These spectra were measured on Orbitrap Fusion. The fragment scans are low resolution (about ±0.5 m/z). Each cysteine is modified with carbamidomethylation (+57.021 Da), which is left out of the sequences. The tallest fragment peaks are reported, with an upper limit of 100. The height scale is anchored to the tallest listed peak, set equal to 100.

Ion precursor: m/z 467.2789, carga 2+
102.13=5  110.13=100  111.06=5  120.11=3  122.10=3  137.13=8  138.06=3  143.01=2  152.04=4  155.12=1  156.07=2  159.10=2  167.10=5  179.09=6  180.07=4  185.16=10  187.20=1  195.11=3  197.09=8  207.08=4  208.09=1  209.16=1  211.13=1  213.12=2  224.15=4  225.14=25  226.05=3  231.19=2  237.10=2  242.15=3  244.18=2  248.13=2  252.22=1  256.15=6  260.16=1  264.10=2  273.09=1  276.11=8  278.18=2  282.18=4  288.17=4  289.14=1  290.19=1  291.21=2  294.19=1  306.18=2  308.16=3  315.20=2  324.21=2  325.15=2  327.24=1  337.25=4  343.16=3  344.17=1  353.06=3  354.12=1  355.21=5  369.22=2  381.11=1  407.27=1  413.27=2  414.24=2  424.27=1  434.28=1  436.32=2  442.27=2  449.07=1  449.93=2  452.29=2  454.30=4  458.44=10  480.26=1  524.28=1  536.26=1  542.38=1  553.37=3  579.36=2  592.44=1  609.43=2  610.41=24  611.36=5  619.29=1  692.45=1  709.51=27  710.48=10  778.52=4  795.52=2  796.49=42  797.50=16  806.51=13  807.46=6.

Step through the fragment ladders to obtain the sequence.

Given a precursor m/z of 467.2789 and a charge of 2+, the neutral mass equals 932.543 Da.

y ions read from the C-terminal end; the starting point is water plus a proton (19.018):
y? 185.16: +166.14 = a stretch of undetermined residues
y? 242.15: +56.99 = G
y? 355.21: +113.06 = L/I
y? 454.30: +99.09 = V
y? 553.37: +99.07 = V
y? 610.41: +57.04 = G
y? 709.51: +99.10 = V
y? 796.49: +86.98 = S
Subtract the last y ion from the whole peptide (MH+): 137.06 = H

b series, read from the N-terminus, starting from a proton (1.007):
b2 225.14: +224.13 = maybe H + S; order not shown
b3 324.21: +99.07 = V

So far the sequence reads HSVGVVLG(166.14 Da), with masses in place of the unread parts. Read L as L or I.

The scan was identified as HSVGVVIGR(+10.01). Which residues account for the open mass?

The gap of 166.14 is R(+10.01), calculated 166.109.
Its calculated mass is 932.543 Da, and the precursor gives 932.543.

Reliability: 0.99
Peak annotations:
- 185.16: y1 +R(+10.01)
- 242.15: y2 +G
- 355.21: y3 +I
- 454.30: y4 +V
- 553.37: y5 +V
- 610.41: y6 +G
- 709.51: y7 +V
- 796.49: y8 +S
- 225.14: b2 +HS
- 324.21: b3 +V
- 167.10: y1-18
- 224.15: y2-18
- 337.25: y3-18
- 436.32: y4-18
- 778.52: y8-18
- 207.08: b2-18
- 197.09: a2
- 452.29: a5
- 458.44: p-18^2
- 611.36: y6 iso1
- 710.48: y7 iso1
- 797.50: y8 iso1